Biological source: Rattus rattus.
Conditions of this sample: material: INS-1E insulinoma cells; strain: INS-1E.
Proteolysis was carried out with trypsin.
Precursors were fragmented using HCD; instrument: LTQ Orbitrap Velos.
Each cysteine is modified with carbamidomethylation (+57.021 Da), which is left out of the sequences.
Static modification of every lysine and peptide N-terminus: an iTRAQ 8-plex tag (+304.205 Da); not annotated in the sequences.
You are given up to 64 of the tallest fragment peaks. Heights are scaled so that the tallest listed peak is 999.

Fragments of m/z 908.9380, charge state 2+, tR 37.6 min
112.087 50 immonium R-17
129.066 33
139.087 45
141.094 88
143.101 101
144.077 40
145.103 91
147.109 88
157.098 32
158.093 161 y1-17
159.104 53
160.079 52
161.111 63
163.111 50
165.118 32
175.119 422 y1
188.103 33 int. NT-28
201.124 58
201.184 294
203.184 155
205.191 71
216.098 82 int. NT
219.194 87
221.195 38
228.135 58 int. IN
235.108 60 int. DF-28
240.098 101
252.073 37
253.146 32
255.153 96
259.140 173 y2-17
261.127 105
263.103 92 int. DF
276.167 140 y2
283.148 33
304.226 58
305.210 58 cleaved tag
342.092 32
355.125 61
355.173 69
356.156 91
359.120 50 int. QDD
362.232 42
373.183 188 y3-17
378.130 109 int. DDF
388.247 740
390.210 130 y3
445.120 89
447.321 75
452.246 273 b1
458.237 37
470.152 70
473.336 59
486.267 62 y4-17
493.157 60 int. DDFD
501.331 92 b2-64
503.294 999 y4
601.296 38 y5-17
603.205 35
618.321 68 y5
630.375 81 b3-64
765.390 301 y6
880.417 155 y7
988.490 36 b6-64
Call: M[Oxidation]IEQDDFDINTR
P(correct): 99%
Calculated monoisotopic mass: 1815.8616 Da
Bonds covered: 8 of 11
From protein: Bifunctional UDP-N-acetylglucosamine 2-epimerase/N-acetylmannosamine kinase (Gne, O35826)
Protein positions: 60-71
Measured neutral mass: 1815.861 Da